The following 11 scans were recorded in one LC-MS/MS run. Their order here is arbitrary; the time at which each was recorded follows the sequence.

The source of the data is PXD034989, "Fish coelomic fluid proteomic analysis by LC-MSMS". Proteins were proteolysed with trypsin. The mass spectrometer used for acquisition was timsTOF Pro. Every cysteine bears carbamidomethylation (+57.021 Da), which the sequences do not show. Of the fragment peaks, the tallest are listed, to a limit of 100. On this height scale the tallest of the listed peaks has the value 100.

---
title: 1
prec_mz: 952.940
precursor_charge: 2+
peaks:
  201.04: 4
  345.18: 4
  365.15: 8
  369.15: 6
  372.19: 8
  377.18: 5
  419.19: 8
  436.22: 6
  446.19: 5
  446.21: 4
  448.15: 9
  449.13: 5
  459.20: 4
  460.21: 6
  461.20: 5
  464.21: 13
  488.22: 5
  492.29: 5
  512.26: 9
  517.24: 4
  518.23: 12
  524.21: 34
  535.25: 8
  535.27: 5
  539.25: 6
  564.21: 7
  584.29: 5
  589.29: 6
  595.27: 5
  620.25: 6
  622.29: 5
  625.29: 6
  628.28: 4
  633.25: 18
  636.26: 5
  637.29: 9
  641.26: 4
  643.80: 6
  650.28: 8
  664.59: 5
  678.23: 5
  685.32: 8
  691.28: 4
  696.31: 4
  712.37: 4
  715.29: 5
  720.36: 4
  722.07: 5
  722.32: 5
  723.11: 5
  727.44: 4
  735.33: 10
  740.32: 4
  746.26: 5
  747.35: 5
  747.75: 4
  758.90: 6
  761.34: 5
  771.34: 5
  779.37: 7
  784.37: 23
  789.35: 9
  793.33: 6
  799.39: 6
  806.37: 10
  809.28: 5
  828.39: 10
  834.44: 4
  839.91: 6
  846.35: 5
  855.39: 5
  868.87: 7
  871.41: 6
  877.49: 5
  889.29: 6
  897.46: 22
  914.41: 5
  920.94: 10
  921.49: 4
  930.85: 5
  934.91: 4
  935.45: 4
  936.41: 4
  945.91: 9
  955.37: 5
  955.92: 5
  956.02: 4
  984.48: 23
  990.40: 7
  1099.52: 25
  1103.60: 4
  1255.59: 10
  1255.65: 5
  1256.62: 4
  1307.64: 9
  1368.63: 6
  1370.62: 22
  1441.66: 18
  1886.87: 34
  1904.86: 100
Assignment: YSNVADGVDSIFIDSM(ox)R [0.99]
Explained peaks:
1904.86	precursor
524.21	y4
1099.52	y9
784.37	y6
984.48	y8
1370.62	y12
897.46	y7
633.25	b6-NH3
1441.66	y13
464.21	b4
518.23	b5-NH3
806.37	b8
920.94	precursor-CH4SO++
1255.59	y11
637.29	y5
789.35	b8-NH3
365.15	b3
650.28	b6
535.25	b5
990.40	b10-H2O
871.41	y16++
436.22	a4
460.21	y4-CH4SO
622.29	a6
517.24	b5-H2O
720.36	y6-CH4SO
Recorded at 74.2 min

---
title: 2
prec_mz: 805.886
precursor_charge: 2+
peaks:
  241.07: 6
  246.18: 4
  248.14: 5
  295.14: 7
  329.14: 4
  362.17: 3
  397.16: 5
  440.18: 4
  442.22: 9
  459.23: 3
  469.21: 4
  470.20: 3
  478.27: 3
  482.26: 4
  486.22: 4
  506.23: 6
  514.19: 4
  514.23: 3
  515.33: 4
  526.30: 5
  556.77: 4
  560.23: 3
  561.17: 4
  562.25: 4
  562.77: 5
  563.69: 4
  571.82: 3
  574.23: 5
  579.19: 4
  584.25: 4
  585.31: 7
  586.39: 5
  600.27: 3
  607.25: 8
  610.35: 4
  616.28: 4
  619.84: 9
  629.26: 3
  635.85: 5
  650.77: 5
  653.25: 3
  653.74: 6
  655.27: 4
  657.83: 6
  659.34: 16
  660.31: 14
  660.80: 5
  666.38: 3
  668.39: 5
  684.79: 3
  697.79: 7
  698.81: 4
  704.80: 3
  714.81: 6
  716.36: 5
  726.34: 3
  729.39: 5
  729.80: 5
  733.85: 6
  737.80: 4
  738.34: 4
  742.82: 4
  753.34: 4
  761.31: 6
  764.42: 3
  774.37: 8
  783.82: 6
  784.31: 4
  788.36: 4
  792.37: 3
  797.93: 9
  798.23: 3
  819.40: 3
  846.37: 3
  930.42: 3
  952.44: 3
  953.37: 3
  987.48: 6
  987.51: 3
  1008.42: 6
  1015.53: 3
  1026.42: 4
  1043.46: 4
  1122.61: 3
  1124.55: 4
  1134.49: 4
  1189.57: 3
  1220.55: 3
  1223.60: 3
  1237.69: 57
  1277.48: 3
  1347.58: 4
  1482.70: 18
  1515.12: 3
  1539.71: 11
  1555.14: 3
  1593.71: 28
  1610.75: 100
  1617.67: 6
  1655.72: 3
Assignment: AGPNFHNVDYSYVK [0.99]
Explained peaks:
1610.75	precursor
1482.70	y12
659.34	y5
1539.71	y13
774.37	y6
607.25	b6-NH3
987.48	y8
562.77	y9++
469.21	b5-H2O
246.18	y2
738.34	b7
1347.58	b12-H2O
1124.55	y9
952.44	b9
478.27	y4-H2O
470.20	b5-NH3
819.40	b8-H2O
Recorded at 41.2 min

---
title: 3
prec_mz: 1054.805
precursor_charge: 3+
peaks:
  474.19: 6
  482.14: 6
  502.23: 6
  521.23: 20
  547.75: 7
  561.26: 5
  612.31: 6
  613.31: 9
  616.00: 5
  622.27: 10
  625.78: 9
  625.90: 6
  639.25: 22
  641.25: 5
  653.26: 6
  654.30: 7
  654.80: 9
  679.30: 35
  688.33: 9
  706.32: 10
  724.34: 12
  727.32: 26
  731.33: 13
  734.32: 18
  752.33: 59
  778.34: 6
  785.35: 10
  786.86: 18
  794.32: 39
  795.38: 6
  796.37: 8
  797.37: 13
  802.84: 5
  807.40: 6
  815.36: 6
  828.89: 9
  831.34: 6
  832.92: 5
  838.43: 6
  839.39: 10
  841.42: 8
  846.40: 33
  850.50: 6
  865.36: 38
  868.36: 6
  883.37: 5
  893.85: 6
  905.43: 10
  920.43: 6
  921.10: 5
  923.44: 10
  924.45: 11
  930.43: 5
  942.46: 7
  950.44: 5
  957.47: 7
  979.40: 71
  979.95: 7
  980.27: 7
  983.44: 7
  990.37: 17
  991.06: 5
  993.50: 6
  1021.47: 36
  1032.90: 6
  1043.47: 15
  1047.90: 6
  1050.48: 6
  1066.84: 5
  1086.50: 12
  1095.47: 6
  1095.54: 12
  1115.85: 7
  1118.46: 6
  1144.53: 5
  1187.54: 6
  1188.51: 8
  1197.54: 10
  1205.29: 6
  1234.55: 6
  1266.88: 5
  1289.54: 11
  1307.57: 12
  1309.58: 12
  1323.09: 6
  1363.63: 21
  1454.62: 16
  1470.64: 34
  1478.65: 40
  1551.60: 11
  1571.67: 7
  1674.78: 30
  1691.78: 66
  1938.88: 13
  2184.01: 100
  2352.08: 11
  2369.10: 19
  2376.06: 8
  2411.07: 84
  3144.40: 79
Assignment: M(ox)GTSVM(ox)LPTAGGDLDLTYTNLNADGTCWR [0.99]
Explained peaks:
2184.01	b21
2411.07	y22
979.40	y8
752.33	b7
1478.65	b15
794.32	y6
865.36	y7
1021.47	b10
679.30	y5
1470.64	y12
1674.78	b17-H2O
727.32	y12-NH3++
639.25	b6
1363.63	b14
521.23	y3
2369.10	b23
734.32	b7-H2O
1938.88	b19-H2O
1307.57	y11
2352.08	b23-NH3
622.27	y4
1197.54	y22-NH3++
688.33	b7-CH4SO
654.80	y11++ 13C
1188.51	y10-H2O
654.30	y11++
957.47	b10-CH4SO
1571.67	y13
474.19	b5-H2O
950.44	b9
Recorded at 84.3 min

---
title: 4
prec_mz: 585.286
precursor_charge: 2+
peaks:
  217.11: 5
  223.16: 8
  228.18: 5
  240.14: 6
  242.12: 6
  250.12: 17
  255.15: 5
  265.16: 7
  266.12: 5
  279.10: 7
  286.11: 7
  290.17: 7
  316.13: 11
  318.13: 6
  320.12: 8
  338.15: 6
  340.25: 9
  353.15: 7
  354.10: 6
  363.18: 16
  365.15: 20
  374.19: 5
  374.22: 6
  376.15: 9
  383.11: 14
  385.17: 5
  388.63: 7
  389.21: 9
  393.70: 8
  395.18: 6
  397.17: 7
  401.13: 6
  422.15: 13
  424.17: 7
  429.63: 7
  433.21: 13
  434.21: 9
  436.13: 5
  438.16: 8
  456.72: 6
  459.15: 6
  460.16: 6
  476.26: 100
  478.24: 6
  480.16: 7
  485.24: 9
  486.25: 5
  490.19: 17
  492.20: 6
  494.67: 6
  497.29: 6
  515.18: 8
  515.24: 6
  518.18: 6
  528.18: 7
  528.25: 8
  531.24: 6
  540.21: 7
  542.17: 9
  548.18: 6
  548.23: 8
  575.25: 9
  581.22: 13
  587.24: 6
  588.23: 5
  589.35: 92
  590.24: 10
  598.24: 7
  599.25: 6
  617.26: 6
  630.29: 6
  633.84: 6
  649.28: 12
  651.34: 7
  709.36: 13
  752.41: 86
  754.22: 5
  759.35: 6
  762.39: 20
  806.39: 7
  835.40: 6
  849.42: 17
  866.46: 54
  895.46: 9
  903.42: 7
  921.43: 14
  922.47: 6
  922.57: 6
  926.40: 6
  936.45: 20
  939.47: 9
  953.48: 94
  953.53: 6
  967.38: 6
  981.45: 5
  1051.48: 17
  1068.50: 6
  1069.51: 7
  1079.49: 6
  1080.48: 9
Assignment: TDSNYLIMGR [0.99]
Explained peaks:
476.26	y4
953.48	y8
589.35	y5
752.41	y6
866.46	y7
936.45	y8-NH3
1051.48	y9-NH3
849.42	y7-NH3
363.18	y3
581.22	b5
286.11	b3-H2O
1068.50	y9
401.13	b4-NH3
Recorded at 43.4 min

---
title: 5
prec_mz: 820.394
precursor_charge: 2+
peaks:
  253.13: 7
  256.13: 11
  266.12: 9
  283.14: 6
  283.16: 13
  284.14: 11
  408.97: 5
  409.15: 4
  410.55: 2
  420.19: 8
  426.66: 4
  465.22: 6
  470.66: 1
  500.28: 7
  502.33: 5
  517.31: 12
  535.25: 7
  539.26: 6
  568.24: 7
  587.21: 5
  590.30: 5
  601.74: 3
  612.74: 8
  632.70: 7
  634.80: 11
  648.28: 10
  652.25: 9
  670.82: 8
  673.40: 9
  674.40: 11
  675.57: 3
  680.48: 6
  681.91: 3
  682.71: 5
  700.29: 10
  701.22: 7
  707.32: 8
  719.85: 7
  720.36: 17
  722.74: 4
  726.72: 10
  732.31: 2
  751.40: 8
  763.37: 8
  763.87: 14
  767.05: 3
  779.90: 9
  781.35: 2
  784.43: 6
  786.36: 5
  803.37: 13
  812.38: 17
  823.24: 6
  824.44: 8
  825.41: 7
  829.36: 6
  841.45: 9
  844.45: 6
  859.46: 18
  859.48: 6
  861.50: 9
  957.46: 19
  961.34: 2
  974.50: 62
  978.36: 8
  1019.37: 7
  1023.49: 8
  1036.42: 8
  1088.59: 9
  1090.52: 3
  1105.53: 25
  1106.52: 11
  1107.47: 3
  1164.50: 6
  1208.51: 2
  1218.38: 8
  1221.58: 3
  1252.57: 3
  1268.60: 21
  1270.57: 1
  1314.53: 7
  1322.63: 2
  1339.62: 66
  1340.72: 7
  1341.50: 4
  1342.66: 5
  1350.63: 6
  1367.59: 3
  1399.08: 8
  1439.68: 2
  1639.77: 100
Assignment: NSVAYMDGENGNLKK [0.99]
Explained peaks:
1639.77	precursor
1339.62	y12
974.50	y9
1105.53	y10
1268.60	y11
957.46	y9-NH3
859.46	y8
763.87	y14++ 13C
634.80	y11++
648.28	b6-H2O
841.45	y8-H2O
673.40	y6
763.37	y14++
719.85	y13++
535.25	b5
283.14	b3-H2O
465.22	internal VAYM
784.43	y7-H2O
502.33	y4
Recorded at 22.1 min

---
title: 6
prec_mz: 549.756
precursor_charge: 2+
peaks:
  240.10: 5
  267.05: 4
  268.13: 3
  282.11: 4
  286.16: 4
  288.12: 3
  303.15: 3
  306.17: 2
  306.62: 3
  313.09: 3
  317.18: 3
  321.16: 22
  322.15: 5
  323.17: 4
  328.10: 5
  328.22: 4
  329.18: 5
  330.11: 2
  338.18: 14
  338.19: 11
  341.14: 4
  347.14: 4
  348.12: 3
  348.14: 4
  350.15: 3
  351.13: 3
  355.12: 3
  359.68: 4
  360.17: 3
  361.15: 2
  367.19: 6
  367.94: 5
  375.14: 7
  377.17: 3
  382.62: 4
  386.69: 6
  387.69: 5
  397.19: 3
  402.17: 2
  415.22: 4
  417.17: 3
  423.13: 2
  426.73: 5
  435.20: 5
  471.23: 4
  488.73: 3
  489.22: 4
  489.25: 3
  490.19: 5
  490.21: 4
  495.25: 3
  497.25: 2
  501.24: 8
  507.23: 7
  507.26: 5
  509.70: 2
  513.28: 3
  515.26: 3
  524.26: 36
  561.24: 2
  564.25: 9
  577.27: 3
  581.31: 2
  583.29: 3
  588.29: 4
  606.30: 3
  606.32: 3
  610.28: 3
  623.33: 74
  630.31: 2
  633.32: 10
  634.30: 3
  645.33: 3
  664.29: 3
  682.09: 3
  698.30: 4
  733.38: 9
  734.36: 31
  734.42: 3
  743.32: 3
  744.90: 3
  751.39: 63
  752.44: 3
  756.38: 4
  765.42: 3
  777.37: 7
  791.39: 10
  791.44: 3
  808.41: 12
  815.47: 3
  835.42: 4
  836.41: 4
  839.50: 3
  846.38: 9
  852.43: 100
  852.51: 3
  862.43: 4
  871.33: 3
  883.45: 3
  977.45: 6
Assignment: DMTQVWYR [0.99]
Explained peaks:
852.43	y6
623.33	y4
751.39	y5
524.26	y3
734.36	y5-NH3
321.16	y2-NH3
338.18	y2
507.23	y3-NH3
426.73	y6++
329.18	internal TQV
286.16	internal VW
835.42	y6-NH3
577.27	internal QVWY
348.12	b3
743.32	b6-H2O
515.26	internal TQVW
350.15	internal WY
606.30	y4-NH3
330.11	b3-H2O
361.15	internal MTQ
Recorded at 51.0 min

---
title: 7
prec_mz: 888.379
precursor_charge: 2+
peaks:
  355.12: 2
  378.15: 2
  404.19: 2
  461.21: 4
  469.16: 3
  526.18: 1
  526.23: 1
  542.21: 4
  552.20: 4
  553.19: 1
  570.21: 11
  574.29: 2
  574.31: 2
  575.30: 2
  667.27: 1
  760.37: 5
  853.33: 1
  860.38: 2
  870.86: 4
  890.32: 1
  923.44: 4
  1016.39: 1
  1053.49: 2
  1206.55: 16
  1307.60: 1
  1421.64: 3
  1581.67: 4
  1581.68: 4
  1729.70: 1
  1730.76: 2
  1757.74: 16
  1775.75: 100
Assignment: GHCNTPGEYWLGNDR [0.99]
Explained peaks:
1775.75	precursor
1206.55	y10
570.21	b5
760.37	y6
1581.67	y13
923.44	y7
552.20	b5-H2O
461.21	y4
542.21	a5
469.16	b4
1421.64	y12
355.12	b3
574.29	y5
404.19	y3
853.33	b8
553.19	b5-NH3
1016.39	b9
1307.60	y11
Recorded at 37.5 min

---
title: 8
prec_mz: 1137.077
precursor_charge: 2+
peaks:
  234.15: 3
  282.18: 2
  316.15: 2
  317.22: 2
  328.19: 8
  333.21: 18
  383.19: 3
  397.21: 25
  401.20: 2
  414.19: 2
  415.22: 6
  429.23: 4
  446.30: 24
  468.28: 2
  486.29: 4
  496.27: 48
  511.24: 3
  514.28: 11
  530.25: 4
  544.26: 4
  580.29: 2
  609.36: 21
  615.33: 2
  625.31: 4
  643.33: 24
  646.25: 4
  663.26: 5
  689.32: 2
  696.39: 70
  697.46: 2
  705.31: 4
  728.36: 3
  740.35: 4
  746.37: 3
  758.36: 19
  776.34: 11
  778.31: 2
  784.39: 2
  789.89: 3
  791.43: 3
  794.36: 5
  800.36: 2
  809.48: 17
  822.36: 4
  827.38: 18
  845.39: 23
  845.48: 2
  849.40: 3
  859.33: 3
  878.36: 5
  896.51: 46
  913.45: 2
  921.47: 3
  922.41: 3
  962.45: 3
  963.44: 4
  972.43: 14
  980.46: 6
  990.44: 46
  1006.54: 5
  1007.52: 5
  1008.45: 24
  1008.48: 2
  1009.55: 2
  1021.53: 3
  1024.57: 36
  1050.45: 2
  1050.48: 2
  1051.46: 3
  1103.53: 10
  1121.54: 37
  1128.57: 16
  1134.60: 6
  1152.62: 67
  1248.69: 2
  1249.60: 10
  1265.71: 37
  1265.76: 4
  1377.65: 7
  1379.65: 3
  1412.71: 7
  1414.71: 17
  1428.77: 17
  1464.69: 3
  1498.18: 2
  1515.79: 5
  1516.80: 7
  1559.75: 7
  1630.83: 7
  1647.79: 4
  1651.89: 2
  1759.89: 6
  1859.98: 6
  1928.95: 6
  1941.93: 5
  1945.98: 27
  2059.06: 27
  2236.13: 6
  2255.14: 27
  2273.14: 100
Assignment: DVISVEDSYIQQSISYLVSK [0.99]
Explained peaks:
2273.14	precursor
696.39	y6
1152.62	y10
496.27	b5-H2O
896.51	y8
990.44	b9-H2O
1265.71	y11
1121.54	b10
1024.57	y9
1945.98	y17
2059.06	y18
397.21	b4-H2O
643.33	b6
1008.45	b9
446.30	y4
845.39	b8
609.36	y5
758.36	b7
827.38	b8-H2O
333.21	y3
1428.77	y12
809.48	y7
1128.57	precursor-NH3++
514.28	b5
1249.60	b11
1103.53	b10-H2O
328.19	b3
1630.83	y14
1516.80	y13 13C
1377.65	b12
1559.75	b14-H2O
1928.95	y17-NH3
415.22	b4
980.46	a9
1759.89	y15
1515.79	y13
625.31	b6-H2O
740.35	b7-H2O
486.29	a5
429.23	internal ISVE
1647.79	b15-NH3
1021.53	y18-NH3++
921.47	y16-NH3++
234.15	y2
1464.69	b13
615.33	a6
316.15	internal SVE
1248.69	y11-NH3
Recorded at 98.8 min

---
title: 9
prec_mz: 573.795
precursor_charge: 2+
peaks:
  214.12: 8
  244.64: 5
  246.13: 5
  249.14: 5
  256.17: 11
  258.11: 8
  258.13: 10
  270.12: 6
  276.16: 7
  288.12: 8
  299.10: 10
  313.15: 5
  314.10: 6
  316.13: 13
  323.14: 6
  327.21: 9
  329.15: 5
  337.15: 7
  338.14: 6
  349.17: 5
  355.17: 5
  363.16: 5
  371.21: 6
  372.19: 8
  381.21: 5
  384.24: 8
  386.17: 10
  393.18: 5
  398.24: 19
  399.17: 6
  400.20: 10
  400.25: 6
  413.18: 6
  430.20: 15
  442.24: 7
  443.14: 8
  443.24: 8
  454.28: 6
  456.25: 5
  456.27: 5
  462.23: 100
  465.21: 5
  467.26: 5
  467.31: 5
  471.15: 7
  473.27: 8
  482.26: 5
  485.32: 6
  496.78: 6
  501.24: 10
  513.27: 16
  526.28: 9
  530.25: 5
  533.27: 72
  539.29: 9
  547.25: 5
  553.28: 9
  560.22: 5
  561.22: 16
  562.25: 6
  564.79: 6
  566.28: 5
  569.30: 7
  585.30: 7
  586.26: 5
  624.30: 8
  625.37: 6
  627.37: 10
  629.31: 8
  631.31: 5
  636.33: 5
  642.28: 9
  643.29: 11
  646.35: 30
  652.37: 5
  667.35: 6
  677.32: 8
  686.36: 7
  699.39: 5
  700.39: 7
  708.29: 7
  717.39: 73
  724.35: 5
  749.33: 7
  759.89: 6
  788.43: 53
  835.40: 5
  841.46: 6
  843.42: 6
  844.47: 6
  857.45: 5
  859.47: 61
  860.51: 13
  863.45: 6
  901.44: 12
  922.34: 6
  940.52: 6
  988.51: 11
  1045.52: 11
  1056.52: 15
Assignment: TGEAAALAWEK [0.99]
Explained peaks:
462.23	y3
717.39	y6
533.27	y4
859.47	y8
788.43	y7
646.35	y5
430.20	b5
316.13	internal WE
1045.52	y10
988.51	y9
501.24	b6
288.12	b3
214.12	internal AAA
276.16	y2
442.24	internal ALAW
841.46	y8-H2O
667.35	b8-H2O
371.21	internal LAW
564.79	precursor-H2O++
329.15	internal GEAA
699.39	y6-H2O
Recorded at 39.2 min

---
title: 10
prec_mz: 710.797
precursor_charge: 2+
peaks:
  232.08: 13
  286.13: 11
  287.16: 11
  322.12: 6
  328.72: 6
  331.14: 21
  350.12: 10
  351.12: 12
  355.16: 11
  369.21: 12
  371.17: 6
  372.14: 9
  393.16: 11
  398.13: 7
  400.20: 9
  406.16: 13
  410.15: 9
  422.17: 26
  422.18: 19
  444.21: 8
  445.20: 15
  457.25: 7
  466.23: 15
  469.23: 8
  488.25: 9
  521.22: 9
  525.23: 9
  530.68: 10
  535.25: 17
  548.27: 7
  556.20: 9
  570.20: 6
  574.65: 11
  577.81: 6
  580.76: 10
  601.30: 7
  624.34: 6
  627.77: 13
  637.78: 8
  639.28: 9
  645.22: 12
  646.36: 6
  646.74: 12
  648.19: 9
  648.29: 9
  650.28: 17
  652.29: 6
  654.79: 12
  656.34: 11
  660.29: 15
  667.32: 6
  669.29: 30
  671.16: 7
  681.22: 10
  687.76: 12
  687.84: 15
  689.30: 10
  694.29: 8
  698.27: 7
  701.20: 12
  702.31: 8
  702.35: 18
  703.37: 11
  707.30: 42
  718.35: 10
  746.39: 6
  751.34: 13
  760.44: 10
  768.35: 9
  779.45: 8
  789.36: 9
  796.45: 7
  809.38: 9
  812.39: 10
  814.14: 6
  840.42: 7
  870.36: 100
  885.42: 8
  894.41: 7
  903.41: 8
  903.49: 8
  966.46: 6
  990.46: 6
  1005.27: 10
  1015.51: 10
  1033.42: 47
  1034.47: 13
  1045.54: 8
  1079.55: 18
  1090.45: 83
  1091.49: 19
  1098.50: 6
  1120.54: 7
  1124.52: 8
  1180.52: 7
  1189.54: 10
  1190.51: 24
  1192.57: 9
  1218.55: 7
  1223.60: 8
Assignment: CAVGYYGDLCDK [0.99]
Explained peaks:
870.36	y7
1090.45	y9
1033.42	y8
707.30	y6
422.17	y3
331.14	b3
650.28	y5
535.25	y4
232.08	b2
689.30	y6-H2O
1189.54	y10
Recorded at 41.4 min

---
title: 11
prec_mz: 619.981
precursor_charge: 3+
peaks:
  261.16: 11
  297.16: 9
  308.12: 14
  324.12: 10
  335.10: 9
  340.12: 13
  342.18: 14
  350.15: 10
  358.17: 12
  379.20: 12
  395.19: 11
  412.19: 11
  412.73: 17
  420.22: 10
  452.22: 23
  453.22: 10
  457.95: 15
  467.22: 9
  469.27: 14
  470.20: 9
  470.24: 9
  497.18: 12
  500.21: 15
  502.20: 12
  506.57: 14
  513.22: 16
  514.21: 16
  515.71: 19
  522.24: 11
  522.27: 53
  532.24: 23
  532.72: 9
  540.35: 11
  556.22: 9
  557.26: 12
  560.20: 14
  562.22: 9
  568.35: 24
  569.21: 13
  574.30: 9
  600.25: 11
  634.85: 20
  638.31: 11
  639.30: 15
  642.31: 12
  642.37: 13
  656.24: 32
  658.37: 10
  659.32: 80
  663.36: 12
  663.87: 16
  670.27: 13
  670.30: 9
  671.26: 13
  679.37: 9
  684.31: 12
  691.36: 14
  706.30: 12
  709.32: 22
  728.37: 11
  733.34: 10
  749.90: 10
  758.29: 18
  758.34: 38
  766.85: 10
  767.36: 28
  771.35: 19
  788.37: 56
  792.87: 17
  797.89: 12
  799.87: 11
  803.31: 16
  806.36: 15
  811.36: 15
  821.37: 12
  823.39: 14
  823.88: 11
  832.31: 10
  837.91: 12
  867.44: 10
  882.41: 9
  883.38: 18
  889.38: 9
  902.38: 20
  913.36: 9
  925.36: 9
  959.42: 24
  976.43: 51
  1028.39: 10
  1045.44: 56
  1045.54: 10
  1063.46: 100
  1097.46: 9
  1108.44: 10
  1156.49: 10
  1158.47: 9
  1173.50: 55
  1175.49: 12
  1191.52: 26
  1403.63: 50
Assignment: VLLQNVQSGMEHNFNK [0.99]
Explained peaks:
1063.46	y9
659.32	y5
788.37	y6
1045.44	y9-H2O
1173.50	y10-H2O
522.27	y4
976.43	y8
758.34	y13-NH3++
1191.52	y10
959.42	y8-NH3
568.35	b5
532.24	y9++
902.38	y7-NH3
771.35	y6-NH3
513.22	internal HNFN
823.39	y14++
342.18	internal QNV
642.31	y5-NH3
261.16	y2
766.85	y13++
470.24	internal QNVQ
Recorded at 49.7 min